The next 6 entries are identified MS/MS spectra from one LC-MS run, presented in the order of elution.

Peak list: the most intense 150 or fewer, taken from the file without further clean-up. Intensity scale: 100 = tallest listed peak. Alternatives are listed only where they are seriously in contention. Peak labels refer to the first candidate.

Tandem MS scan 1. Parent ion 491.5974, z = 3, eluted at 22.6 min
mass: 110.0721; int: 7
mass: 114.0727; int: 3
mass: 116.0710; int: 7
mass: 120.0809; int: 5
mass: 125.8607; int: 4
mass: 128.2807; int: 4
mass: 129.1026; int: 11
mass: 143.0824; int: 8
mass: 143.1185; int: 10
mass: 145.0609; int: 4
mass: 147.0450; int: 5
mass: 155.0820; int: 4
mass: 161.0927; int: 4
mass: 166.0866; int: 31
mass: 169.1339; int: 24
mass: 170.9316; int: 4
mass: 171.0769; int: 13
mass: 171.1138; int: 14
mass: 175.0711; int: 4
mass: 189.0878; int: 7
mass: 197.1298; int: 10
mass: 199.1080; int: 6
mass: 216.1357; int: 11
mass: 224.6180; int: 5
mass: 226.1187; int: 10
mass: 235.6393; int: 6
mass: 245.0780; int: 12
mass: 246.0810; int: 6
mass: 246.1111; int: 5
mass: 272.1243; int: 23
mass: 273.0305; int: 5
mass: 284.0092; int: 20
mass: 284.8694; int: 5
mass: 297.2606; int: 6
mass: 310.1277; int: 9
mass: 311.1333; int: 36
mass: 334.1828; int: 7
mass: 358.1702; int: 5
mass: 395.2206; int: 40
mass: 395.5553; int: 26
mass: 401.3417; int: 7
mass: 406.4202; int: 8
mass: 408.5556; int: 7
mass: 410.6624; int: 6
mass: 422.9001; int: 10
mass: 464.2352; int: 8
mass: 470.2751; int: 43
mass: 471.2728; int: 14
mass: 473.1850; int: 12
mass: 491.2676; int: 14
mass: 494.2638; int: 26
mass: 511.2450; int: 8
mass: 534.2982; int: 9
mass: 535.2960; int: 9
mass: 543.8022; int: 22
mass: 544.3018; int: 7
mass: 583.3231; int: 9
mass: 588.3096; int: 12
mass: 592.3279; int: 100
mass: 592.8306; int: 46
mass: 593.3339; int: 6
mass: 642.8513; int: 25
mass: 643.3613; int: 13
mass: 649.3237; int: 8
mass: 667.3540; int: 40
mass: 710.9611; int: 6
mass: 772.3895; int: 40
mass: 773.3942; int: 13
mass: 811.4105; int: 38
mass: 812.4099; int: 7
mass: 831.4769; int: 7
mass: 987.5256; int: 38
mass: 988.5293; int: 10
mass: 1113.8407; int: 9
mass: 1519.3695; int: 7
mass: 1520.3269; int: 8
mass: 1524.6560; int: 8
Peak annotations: 592.3279 [y11²⁺], 592.8306 [y11²⁺ iso1], 470.2751 [y4], 395.2206 [y11³⁺], 667.3540 [y6-H2O], 772.3895 [y7], 987.5256 [y9], 494.2638 [y9²⁺], 395.5553 [y11³⁺ iso1], 642.8513 [y12²⁺], 169.1339 [int. PV-CO], 272.1243 [b3-H2O], 543.8022 [y10²⁺], 171.1138 [int. TP-CO], 773.3942 [y7 iso1], 171.0769 [b2-H2O], 216.1357 [int. SK], 197.1298 [int. PV], 988.5293 [y9 iso1], 583.3231 [y11-H2O²⁺], 189.0878 [b2], 334.1828 [y6-H2O²⁺], 544.3018 [y10²⁺ iso1], 593.3339 [y11²⁺ iso2], 199.1080 [int. TP], 235.6393 [y4²⁺], 161.0927 [a2]
Candidates, best first: {"STTPVSKSNTPTPR": "90%"}
Modifications: none
Calculated monoisotopic mass: 1471.7631 Da
From protein: Transducin-like enhancer protein 4 (TLE4, Q04727)

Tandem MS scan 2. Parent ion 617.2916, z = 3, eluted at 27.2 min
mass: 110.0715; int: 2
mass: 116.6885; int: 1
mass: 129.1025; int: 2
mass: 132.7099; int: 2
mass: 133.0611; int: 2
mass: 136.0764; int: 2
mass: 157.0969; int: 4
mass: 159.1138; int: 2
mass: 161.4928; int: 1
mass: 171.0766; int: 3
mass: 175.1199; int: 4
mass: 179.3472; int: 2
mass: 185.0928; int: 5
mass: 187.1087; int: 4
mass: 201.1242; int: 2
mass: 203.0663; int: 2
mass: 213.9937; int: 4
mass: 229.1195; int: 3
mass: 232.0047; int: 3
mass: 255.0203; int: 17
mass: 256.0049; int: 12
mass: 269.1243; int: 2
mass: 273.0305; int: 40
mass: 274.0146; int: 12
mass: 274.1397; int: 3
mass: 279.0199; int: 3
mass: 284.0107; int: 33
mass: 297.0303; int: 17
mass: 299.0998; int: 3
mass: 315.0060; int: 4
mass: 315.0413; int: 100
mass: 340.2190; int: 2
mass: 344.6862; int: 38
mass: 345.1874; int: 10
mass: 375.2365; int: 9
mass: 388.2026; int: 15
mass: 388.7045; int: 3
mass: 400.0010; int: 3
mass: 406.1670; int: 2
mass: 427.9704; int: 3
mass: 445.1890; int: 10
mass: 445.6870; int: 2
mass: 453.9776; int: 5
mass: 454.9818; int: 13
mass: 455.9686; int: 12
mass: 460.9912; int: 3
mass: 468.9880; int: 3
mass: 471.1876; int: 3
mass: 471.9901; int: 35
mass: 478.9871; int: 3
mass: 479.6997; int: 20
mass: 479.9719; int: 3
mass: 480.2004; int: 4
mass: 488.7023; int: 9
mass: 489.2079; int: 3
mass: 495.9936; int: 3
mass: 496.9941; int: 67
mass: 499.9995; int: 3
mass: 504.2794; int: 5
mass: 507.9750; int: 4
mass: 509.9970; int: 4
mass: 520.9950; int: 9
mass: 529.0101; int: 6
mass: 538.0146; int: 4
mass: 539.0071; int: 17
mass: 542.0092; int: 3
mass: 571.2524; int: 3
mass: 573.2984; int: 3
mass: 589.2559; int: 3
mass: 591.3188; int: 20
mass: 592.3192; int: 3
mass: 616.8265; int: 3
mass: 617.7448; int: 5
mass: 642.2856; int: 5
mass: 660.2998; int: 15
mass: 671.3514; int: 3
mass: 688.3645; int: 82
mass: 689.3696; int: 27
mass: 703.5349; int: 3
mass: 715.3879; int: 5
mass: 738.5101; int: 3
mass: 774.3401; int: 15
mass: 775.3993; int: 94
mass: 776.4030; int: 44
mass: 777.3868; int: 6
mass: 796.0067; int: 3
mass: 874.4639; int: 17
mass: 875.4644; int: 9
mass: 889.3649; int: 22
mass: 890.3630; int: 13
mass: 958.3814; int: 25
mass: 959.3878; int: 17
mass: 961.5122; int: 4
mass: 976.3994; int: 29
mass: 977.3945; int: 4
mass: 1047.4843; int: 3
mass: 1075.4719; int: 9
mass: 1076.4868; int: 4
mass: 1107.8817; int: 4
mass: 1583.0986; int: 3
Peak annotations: 775.3993 [y7], 688.3645 [y6], 776.4030 [y7 iso1], 344.6862 [y6²⁺], 976.3994 [b9], 689.3696 [y6 iso1], 958.3814 [b9-H2O], 889.3649 [b8], 591.3188 [y5], 479.6997 [b9-H2O²⁺], 959.3878 [b9-H2O iso1], 874.4639 [y8], 660.2998 [b6], 774.3401 [b7], 388.2026 [y7²⁺], 890.3630 [b8 iso1], 445.1890 [b8²⁺], 345.1874 [y6²⁺ iso1], 875.4644 [y8 iso1], 1075.4719 [b10], 375.2365 [y3], 488.7023 [b9²⁺], 185.0928 [int. SP], 642.2856 [b6-H2O], 504.2794 [y4], 961.5122 [y9], 157.0969 [int. SP-CO], 480.2004 [b9-H2O²⁺ iso1], 175.1199 [y1], 977.3945 [b9 iso1], 187.1087 [int. SV], 592.3192 [y5 iso1], 571.2524 [b5-H2O], 489.2079 [b9²⁺ iso1], 589.2559 [b5], 573.2984 [y5-H2O], 274.1397 [int. SVS], 388.7045 [y7²⁺ iso1], 201.1242 [int. SL], 445.6870 [b8²⁺ iso1], 203.0663 [int. N[+0.9840]S], 269.1243 [b2-NH3], 159.1138 [int. SV-CO]
Candidates, best first: {"ERESSANN[+0.9840]SVSPSESLR": "98%"}
Modifications: deamidation on N8
Calculated monoisotopic mass: 1848.8450 Da
From protein: Transducin-like enhancer protein 3 (TLE3, Q04726)

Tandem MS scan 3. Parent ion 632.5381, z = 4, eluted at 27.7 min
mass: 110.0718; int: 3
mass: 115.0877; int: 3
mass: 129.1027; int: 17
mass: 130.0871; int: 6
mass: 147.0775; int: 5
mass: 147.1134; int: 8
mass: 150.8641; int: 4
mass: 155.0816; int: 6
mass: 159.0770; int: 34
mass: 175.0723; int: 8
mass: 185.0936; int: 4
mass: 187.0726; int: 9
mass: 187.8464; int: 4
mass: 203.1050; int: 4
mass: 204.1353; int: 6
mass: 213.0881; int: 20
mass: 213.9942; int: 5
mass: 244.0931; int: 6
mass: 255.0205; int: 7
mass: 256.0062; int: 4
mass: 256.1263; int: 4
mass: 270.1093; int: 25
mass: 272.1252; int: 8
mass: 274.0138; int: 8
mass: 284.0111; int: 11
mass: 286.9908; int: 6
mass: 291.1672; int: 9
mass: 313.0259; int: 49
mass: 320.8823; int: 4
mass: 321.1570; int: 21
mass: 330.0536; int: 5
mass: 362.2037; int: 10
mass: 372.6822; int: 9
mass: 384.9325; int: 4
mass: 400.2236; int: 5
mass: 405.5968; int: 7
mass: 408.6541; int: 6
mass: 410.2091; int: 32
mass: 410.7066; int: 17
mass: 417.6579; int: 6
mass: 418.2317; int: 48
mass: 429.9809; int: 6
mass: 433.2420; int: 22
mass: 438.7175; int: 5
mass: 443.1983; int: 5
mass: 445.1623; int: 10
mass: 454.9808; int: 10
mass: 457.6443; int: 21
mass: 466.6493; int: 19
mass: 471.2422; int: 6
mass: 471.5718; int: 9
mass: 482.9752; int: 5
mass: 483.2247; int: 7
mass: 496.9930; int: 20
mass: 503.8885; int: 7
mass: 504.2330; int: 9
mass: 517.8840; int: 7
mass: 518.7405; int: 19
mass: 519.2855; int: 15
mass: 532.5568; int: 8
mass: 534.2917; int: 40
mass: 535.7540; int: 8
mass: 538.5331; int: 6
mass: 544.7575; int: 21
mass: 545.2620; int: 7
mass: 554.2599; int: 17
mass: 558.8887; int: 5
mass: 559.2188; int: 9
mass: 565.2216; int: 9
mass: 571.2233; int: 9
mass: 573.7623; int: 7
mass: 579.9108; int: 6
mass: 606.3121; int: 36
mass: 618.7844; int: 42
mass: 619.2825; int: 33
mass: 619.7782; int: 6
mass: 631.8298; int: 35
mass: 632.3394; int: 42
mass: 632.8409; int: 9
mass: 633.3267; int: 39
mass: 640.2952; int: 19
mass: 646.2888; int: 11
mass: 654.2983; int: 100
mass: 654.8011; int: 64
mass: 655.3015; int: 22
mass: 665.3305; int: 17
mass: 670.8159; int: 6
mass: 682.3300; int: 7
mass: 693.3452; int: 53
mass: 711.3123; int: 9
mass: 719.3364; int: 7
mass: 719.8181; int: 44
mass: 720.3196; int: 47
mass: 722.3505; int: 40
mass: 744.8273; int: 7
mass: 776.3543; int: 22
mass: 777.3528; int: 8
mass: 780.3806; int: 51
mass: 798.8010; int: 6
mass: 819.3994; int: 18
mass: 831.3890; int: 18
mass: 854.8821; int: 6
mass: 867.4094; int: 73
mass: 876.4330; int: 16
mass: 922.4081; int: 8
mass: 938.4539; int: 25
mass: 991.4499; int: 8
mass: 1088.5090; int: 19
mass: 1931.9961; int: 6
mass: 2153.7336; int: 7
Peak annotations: 654.2983 [b12²⁺], 654.8011 [b12²⁺ iso1], 720.3196 [b13²⁺ iso1], 719.8181 [b13²⁺], 618.7844 [b11²⁺], 534.2917 [y6], 722.3505 [y8], 619.2825 [b11²⁺ iso1], 410.2091 [y9²⁺], 270.1093 [int. PDG], 655.3015 [b12²⁺ iso2], 433.2420 [y5], 544.7575 [y12²⁺], 1088.5090 [y12], 518.7405 [b9²⁺], 819.3994 [y9], 129.1027 [y1-H2O], 554.2599 [b10²⁺], 410.7066 [y9²⁺ iso1], 665.3305 [y7], 876.4330 [y10], 362.2037 [y4], 711.3123 [b13-NH3²⁺], 291.1672 [y3], 535.7540 [y12-H2O²⁺], 922.4081 [b18-H2O²⁺], 991.4499 [y11], 272.1252 [int. AAE], 147.1134 [y1], 545.2620 [y12²⁺ iso1], 483.2247 [b8²⁺], 204.1353 [y2], 130.0871 [y1-NH3], 438.7175 [y10²⁺], 185.0936 [b3-H2O²⁺], 110.0718 [immonium H]
Candidates, best first: {"KEEETPNHAAEAMPDGPGMTAASGK with an M+1 precursor": "90%"}
Modifications: none
Calculated monoisotopic mass: 2525.1163 Da
From protein: Protein ripply2 (RIPPLY2, Q5TAB7)

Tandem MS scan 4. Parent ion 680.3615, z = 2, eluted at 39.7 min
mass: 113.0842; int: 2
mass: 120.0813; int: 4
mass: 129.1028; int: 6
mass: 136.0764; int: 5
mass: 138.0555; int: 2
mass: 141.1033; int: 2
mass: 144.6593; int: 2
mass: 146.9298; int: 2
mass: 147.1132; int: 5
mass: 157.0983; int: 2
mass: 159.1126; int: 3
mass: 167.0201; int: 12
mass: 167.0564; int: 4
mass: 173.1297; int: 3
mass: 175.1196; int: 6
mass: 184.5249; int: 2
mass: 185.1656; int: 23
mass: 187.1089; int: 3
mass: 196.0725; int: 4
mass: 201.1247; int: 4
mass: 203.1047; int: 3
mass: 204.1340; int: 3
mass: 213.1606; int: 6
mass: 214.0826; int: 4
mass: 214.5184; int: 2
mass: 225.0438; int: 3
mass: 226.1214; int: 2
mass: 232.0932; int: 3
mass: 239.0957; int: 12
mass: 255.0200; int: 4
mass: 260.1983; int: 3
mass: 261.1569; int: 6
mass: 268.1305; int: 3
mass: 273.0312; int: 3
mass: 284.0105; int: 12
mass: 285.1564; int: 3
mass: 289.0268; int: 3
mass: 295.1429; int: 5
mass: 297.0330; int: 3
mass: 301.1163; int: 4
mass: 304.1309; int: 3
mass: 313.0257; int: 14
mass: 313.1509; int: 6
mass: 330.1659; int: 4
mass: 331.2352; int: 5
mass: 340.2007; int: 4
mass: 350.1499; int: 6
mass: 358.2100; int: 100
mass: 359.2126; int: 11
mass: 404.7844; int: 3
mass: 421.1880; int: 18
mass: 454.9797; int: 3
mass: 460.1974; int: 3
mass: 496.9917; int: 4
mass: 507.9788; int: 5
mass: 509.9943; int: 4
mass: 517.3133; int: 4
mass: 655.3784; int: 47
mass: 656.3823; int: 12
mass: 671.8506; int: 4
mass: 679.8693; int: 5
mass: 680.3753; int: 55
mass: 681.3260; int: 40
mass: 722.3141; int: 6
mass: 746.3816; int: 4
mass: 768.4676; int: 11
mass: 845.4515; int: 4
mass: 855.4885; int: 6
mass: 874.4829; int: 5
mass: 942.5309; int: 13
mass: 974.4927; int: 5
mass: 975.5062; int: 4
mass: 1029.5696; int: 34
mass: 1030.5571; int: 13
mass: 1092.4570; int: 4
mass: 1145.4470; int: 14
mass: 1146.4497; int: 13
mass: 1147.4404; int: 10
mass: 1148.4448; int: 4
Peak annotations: 358.2100 [y4], 655.3784 [y7], 1029.5696 [y11], 942.5309 [y10], 656.3823 [y7 iso1], 768.4676 [y8], 359.2126 [y4 iso1], 313.1509 [b4-H2O], 129.1028 [y1-H2O], 261.1569 [y3], 855.4885 [y9], 147.1132 [y1], 214.0826 [b3-H2O], 201.1247 [int. SL], 671.8506 [prec-NH3²⁺], 340.2007 [y4-H2O], 187.1089 [y2-NH3], 173.1297 [int. SL-CO], 204.1340 [y2], 232.0932 [b3]
Candidates, best first: {"GSSVSSSLPSIPGGK": "99%"}
Modifications: none
Calculated monoisotopic mass: 1358.7042 Da
From protein: Transducin-like enhancer protein 2 (TLE2, Q04725)

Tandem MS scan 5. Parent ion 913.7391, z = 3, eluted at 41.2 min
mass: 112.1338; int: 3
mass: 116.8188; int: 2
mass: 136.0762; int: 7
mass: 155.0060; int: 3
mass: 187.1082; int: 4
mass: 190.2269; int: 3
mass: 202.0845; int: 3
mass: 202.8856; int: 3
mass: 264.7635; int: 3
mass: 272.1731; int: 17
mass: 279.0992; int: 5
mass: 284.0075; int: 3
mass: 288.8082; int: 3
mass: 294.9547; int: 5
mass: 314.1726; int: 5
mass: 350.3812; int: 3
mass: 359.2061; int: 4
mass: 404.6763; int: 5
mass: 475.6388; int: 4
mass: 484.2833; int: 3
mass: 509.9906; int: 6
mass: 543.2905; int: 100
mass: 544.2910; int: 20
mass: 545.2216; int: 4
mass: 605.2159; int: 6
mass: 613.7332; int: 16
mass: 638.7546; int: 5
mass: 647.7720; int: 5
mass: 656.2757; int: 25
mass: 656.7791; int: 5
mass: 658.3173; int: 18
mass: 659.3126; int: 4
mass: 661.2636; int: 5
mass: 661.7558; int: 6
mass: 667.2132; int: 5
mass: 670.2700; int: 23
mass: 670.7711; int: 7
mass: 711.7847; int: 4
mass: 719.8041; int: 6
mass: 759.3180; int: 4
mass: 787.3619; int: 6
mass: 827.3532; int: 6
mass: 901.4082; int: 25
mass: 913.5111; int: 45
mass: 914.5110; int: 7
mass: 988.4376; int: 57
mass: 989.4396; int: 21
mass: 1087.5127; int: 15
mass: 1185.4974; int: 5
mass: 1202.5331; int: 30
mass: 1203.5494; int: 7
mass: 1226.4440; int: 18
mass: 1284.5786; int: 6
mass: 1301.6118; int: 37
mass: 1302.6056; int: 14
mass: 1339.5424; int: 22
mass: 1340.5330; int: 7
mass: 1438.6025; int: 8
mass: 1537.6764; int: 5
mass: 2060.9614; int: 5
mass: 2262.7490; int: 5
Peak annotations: 543.2905 [y5], 988.4376 [y9], 1301.6118 [y12], 1202.5331 [y11], 901.4082 [y8], 670.2700 [b12²⁺], 1339.5424 [b12], 989.4396 [y9 iso1], 544.2910 [y5 iso1], 658.3173 [y6], 1226.4440 [b11], 272.1731 [y2], 613.7332 [b11²⁺], 1087.5127 [y10], 1302.6056 [y12 iso1], 1438.6025 [b13], 136.0762 [immonium Y], 670.7711 [b12²⁺ iso1], 1284.5786 [y12-NH3], 661.7558 [b12-NH3²⁺], 719.8041 [b13²⁺], 605.2159 [b11-NH3²⁺], 787.3619 [y7], 661.2636 [b12-H2O²⁺], 314.1726 [int. VVD], 279.0992 [b2], 1185.4974 [y11-NH3], 1537.6764 [b14], 359.2061 [y3], 187.1082 [int. VS], 202.0845 [int. SN]
Candidates, best first: {"YDSDGEKSDDNLVVDVSNEDPSSPR": "99%"}
Modifications: none
Calculated monoisotopic mass: 2738.1791 Da
From protein: Transducin-like enhancer protein 4 (TLE4, Q04727)

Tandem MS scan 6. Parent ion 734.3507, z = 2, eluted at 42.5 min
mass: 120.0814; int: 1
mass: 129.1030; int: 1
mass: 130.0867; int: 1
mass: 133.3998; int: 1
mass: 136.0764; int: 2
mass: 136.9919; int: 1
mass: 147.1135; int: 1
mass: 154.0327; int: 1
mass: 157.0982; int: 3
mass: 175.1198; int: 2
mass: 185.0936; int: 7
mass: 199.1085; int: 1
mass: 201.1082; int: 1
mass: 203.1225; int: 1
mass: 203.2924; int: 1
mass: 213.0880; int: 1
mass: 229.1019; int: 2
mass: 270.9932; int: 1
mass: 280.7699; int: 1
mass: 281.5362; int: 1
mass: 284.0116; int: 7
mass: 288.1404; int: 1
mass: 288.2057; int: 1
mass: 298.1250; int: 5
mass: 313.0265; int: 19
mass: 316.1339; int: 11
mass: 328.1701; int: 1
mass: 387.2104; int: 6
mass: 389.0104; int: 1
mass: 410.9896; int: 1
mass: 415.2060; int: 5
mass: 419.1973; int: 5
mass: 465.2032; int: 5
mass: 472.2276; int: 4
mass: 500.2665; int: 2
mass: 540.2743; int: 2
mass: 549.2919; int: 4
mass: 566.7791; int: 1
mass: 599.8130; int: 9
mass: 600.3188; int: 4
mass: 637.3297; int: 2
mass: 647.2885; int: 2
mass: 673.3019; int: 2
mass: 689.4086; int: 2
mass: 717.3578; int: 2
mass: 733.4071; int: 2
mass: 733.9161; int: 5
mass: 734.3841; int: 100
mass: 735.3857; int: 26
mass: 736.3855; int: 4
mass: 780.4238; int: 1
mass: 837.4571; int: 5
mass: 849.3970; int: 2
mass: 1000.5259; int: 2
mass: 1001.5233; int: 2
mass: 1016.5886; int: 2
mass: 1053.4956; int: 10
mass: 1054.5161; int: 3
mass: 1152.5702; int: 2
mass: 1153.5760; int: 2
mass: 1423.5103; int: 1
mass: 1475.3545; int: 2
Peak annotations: 316.1339 [b3], 1053.4956 [y9], 185.0936 [b2], 387.2104 [a4], 415.2060 [b4], 298.1250 [b3-H2O], 419.1973 [int. VGFD], 472.2276 [b5], 157.0982 [a2], 637.3297 [y5], 1152.5702 [y10], 717.3578 [y6-NH3], 647.2885 [b12²⁺], 849.3970 [y7], 1153.5760 [y10 iso1], 540.2743 [y4], 175.1198 [y1], 328.1701 [int. PMV], 288.1404 [a3], 120.0814 [immonium F]
Candidates, best first: {"SPMVGFDPPPHMR": "99%"}
Modifications: none
Calculated monoisotopic mass: 1466.6799 Da
From protein: Transducin-like enhancer protein 1 (TLE1, Q04724)

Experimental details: The origin of the sample is Homo sapiens. Digestion was done with trypsin. Fragmentation mode: HCD.